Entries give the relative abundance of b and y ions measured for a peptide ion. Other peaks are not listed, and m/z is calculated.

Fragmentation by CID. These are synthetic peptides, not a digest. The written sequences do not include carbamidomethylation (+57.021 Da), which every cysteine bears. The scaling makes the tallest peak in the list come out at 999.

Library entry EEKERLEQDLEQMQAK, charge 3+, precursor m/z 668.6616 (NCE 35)
218.150 = 100 "y2"
259.092 = 30 "b2"
346.208 = 90 "y3"
367.679 = 20 "y6++"
393.211 = 20 "b6++"
424.221 = 70 "y7++"
457.733 = 30 "b7++"
477.249 = 260 "y4"
481.734 = 40 "y8++"
516.230 = 30 "b4"
521.762 = 80 "b8++"
545.763 = 80 "y9++"
579.275 = 90 "b9++"
605.308 = 619 "y5"
610.285 = 30 "y10++"
635.817 = 80 "b10++"
700.339 = 80 "b11++"
734.350 = 999 "y6"
744.877 = 450 "y12++"
764.368 = 80 "b12++"
785.415 = 30 "b6"
809.399 = 430 "y13++"
829.888 = 80 "b13++"
847.434 = 889 "y7"
873.446 = 250 "y14++"
893.917 = 90 "b14++"
914.458 = 30 "b7"
929.436 = 190 "b15++"
937.967 = 20 "y15++"
962.461 = 360 "y8"
1042.516 = 20 "b8"
1090.520 = 170 "y9"
1219.562 = 10 "y10"
1270.627 = 10 "b10"

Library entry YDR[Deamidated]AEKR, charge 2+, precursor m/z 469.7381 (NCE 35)
175.119 = 140 "y1"
252.150 = 20 "y4++"
279.098 = 170 "b2"
303.214 = 999 "y2"
330.693 = 929 "y5++"
388.206 = 180 "y6++"
432.257 = 140 "y3"
436.183 = 160 "b3"
503.294 = 979 "y4"
507.220 = 30 "b4"
636.262 = 260 "b5"
660.379 = 120 "y5"
764.357 = 20 "b6"
775.406 = 20 "y6"

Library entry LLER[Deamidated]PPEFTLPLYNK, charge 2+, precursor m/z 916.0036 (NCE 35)
356.218 = 50 "b3"
424.219 = 20 "y3"
513.303 = 80 "b4"
634.356 = 260 "y5"
659.856 = 310 "y11++"
738.398 = 60 "y12++"
747.440 = 30 "y6"
802.920 = 40 "y13++"
848.488 = 40 "y7"
983.520 = 10 "b8"
995.556 = 40 "y8"
1084.567 = 10 "b9"
1197.651 = 100 "b10"
1221.651 = 70 "y10"
1318.704 = 999 "y11"
1407.788 = 10 "b12"
1570.852 = 10 "b13"

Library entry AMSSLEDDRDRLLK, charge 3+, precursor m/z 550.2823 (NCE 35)
203.085 = 30 "b2"
400.759 = 20 "y6++"
458.272 = 70 "y7++"
515.786 = 10 "y8++"
529.382 = 10 "y4"
580.307 = 30 "y9++"
636.849 = 30 "y10++"
680.365 = 90 "y11++"
723.881 = 999 "y12++"
734.303 = 10 "b7"
751.867 = 40 "b13++"
789.401 = 50 "y13++"

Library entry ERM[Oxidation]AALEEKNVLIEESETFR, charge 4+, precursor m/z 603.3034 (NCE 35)
175.119 = 10 "y1"
320.158 = 50 "y5++"
322.187 = 120 "y2"
344.676 = 10 "b6++"
384.680 = 50 "y6++"
409.197 = 20 "b7++"
423.235 = 230 "y3"
429.884 = 20 "b11+++"
449.201 = 110 "y7++"
467.578 = 210 "b12+++"
473.719 = 10 "b8++"
505.743 = 480 "y8++"
537.766 = 20 "b9++"
548.287 = 470 "b14+++"
552.278 = 190 "y4"
575.261 = 30 "b5"
591.301 = 340 "b15+++"
594.788 = 410 "b10++"
620.312 = 90 "b16+++"
639.310 = 300 "y5"
644.322 = 380 "b11++"
663.326 = 60 "b17+++"
688.345 = 30 "b6"
697.009 = 130 "b18+++"
700.864 = 999 "b12++"
746.032 = 20 "b19+++"
757.406 = 879 "b13++"
768.352 = 200 "y6"
817.387 = 10 "b7"
821.927 = 380 "b14++"
861.931 = 20 "y14++"
886.448 = 180 "b15++"
897.395 = 150 "y7"
929.964 = 20 "b16++"
994.486 = 20 "b17++"
1010.479 = 50 "y8"

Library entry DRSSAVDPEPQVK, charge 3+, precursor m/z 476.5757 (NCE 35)
236.150 = 10 "y4++"
272.135 = 20 "b2"
308.656 = 100 "b6++"
349.198 = 999 "y6++"
366.170 = 500 "b7++"
406.711 = 420 "y7++"
414.696 = 40 "b8++"
456.245 = 40 "y8++"
471.293 = 90 "y4"
517.237 = 150 "b5"
591.773 = 10 "b11++"
600.335 = 20 "y5"
616.305 = 220 "b6"
641.307 = 90 "b12++"
697.388 = 370 "y6"
731.332 = 440 "b7"
812.415 = 70 "y7"

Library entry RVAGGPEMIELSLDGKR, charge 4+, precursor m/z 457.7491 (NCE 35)
175.119 = 40 "y1"
180.621 = 30 "y3++"
196.787 = 10 "y5+++"
221.132 = 30 "b5++"
238.135 = 30 "y4++"
256.177 = 20 "b2"
269.658 = 100 "b6++"
294.677 = 30 "y5++"
303.214 = 10 "y2"
306.507 = 10 "y8+++"
327.214 = 120 "b3"
334.180 = 430 "b7++"
338.193 = 160 "y6++"
344.201 = 190 "y9+++"
360.235 = 100 "y3"
384.235 = 110 "b4"
387.881 = 260 "y10+++"
394.735 = 310 "y7++"
399.700 = 470 "b8++"
430.896 = 10 "y11+++"
441.257 = 809 "b5"
475.262 = 90 "y4"
482.254 = 70 "y13+++"
501.261 = 50 "y14+++"
515.798 = 999 "y9++"
520.763 = 120 "b10++"
524.940 = 20 "y15+++"
538.310 = 20 "b6"
577.305 = 70 "b11++"
581.318 = 719 "y10++"
588.346 = 40 "y5"
620.821 = 40 "b12++"
645.840 = 310 "y11++"
667.352 = 240 "b7"
675.378 = 60 "y6"
677.363 = 20 "b13++"
694.366 = 60 "y12++"
734.877 = 10 "b14++"
798.393 = 170 "b8"

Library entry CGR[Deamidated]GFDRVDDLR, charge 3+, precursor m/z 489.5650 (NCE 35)
175.119 = 20 "y1"
218.059 = 30 "b2"
288.203 = 709 "y2"
375.145 = 90 "b3"
387.217 = 50 "y6++"
403.230 = 70 "y3"
425.685 = 20 "b7++"
432.166 = 20 "b4"
444.730 = 80 "y7++"
475.219 = 999 "b8++"
518.257 = 120 "y4"
532.733 = 50 "b9++"
546.775 = 539 "y9++"
590.246 = 320 "b10++"
617.325 = 50 "y5"
625.318 = 90 "y10++"
646.788 = 20 "b11++"
653.829 = 40 "y11++"
694.261 = 20 "b6"

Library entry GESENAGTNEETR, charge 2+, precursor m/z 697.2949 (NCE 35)
274.103 = 30 "b3"
276.167 = 180 "y2"
403.146 = 70 "b4"
403.686 = 20 "y7++"
405.209 = 140 "y3"
496.226 = 40 "y9++"
517.189 = 90 "b5"
534.252 = 170 "y4"
560.747 = 60 "y10++"
588.226 = 290 "b6"
604.263 = 220 "y11++"
645.247 = 40 "b7"
648.295 = 310 "y5"
668.784 = 20 "y12++"
746.295 = 70 "b8"
749.342 = 210 "y6"
806.364 = 999 "y7"
860.338 = 50 "b9"
877.401 = 340 "y8"
989.381 = 50 "b10"
991.444 = 250 "y9"
1118.423 = 50 "b11"
1120.487 = 40 "y10"
1207.519 = 20 "y11"
1219.471 = 40 "b12"

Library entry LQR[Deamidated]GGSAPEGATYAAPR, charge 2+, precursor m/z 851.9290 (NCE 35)
242.150 = 10 "b2"
272.172 = 70 "y2"
343.209 = 70 "y3"
399.235 = 30 "b3"
414.246 = 60 "y4"
516.759 = 10 "y10++"
577.309 = 70 "y5"
600.310 = 20 "b6"
671.347 = 70 "b7"
678.357 = 100 "y6"
731.358 = 260 "y15++"
749.394 = 20 "y7"
795.387 = 30 "y16++"
806.416 = 100 "y8"
897.442 = 20 "b9"
935.458 = 10 "y9"
1025.501 = 20 "b11"
1032.511 = 999 "y10"
1103.548 = 180 "y11"
1126.549 = 20 "b12"
1190.580 = 60 "y12"
1247.601 = 70 "y13"
1289.612 = 20 "b13"
1304.623 = 300 "y14"
1360.649 = 40 "b14"
1431.686 = 80 "b15"
1461.708 = 40 "y15"

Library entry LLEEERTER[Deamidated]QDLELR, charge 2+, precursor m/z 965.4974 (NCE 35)
288.203 = 200 "y2"
356.218 = 50 "b3"
485.261 = 30 "b4"
500.751 = 10 "b8++"
530.330 = 999 "y4"
580.799 = 10 "y9++"
614.303 = 20 "b5"
643.323 = 20 "b10++"
645.357 = 60 "y5"
658.849 = 60 "y10++"
723.371 = 240 "y11++"
757.378 = 60 "b12++"
770.404 = 40 "b6"
773.415 = 80 "y6"
787.892 = 290 "y12++"
821.900 = 20 "b13++"
871.452 = 150 "b7"
908.955 = 70 "y14++"
930.500 = 180 "y7"
1059.543 = 10 "y8"
1157.580 = 40 "b9"
1160.591 = 70 "y9"
1285.638 = 40 "b10"
1400.665 = 450 "b11"
1513.749 = 30 "b12"
1642.792 = 190 "b13"
1755.876 = 70 "b14"

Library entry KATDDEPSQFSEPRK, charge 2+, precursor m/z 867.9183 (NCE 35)
400.267 = 320 "y3"
416.214 = 150 "b4"
446.238 = 10 "y7++"
486.717 = 10 "b9++"
529.309 = 60 "y4"
531.241 = 220 "b5"
538.280 = 40 "y9++"
602.801 = 30 "y10++"
616.341 = 80 "y5"
660.284 = 220 "b6"
668.289 = 90 "b12++"
757.336 = 20 "b7"
763.410 = 160 "y6"
768.352 = 170 "y13++"
794.866 = 200 "b14++"
803.871 = 999 "y14++"
844.368 = 50 "b8"
891.468 = 20 "y7"
972.427 = 70 "b9"
978.500 = 40 "y8"
1075.553 = 699 "y9"
1119.495 = 60 "b10"
1204.596 = 420 "y10"
1206.527 = 40 "b11"
1319.623 = 360 "y11"
1335.570 = 350 "b12"
1434.650 = 60 "y12"
1535.697 = 30 "y13"
1588.724 = 20 "b14"
1606.734 = 30 "y14"

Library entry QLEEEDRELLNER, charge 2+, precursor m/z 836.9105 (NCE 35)
304.162 = 70 "y2"
371.193 = 40 "b3"
418.204 = 170 "y3"
450.707 = 10 "b7++"
465.262 = 999 "y7++"
500.235 = 20 "b4"
522.775 = 350 "y8++"
531.289 = 210 "y4"
587.297 = 290 "y9++"
628.312 = 40 "b10++"
629.278 = 60 "b5"
644.373 = 539 "y5"
651.818 = 739 "y10++"
685.333 = 20 "b11++"
716.339 = 160 "y11++"
744.305 = 210 "b6"
749.855 = 60 "b12++"
772.881 = 80 "y12++"
773.415 = 450 "y6"
900.406 = 40 "b7"
929.516 = 849 "y7"
1029.448 = 150 "b8"
1044.543 = 110 "y8"
1142.532 = 60 "b9"
1173.586 = 30 "y9"
1255.616 = 100 "b10"
1302.628 = 10 "y10"
1369.659 = 40 "b11"
1431.671 = 20 "y11"
1498.702 = 300 "b12"

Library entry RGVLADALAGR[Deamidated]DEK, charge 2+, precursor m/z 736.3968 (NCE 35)
276.155 = 320 "y2"
313.198 = 20 "b3"
391.182 = 999 "y3"
398.737 = 20 "b8++"
426.282 = 30 "b4"
434.256 = 10 "b9++"
497.319 = 40 "b5"
605.289 = 70 "y5"
612.346 = 679 "b6"
629.836 = 10 "y12++"
658.346 = 10 "y13++"
663.344 = 10 "b13++"
676.326 = 70 "y6"
683.383 = 90 "b7"
789.410 = 20 "y7"
796.468 = 220 "b8"
860.447 = 260 "y8"
867.505 = 290 "b9"
924.526 = 100 "b10"
975.474 = 20 "y9"
1046.511 = 20 "y10"
1081.611 = 70 "b11"
1196.638 = 360 "b12"
1315.685 = 10 "y13"
1325.681 = 90 "b13"